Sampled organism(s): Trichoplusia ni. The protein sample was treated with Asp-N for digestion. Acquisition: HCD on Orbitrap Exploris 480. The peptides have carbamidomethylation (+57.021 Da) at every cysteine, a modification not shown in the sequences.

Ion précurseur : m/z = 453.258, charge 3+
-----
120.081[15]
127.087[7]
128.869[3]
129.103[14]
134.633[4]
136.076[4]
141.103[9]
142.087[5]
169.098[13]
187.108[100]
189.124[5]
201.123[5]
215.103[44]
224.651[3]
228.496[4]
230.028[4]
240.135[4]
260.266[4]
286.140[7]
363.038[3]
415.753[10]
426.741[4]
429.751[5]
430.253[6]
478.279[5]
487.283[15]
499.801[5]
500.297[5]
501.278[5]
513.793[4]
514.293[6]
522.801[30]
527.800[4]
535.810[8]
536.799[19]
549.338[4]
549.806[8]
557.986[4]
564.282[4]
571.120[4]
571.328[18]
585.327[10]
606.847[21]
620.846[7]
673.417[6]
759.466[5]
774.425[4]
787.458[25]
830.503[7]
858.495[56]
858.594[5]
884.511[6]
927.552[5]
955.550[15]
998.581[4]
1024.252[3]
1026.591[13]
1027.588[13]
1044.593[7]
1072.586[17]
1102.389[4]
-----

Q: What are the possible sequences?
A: DVANKRIGFAPAV 0.99

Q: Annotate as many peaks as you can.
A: 189.124 [y2], 830.503 [y8], 415.753 [y8^2+], 215.103 [b2], 286.140 [b3], 501.278 [b9^2+], 1072.586 [b10], 536.799 [b10^2+], 585.327 [b11^2+], 620.846 [b12^2+], 527.800 [b10-H2O^2+], 187.108 [a2], 1044.593 [a10], 240.135 [internal APA], 120.081 [imm F]

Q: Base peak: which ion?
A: mz=187.108; ion=a2; description=the first 2 residues (DV), charge 1+, minus CO

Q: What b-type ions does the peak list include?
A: b2, b3, b9, b10, b11 and b12.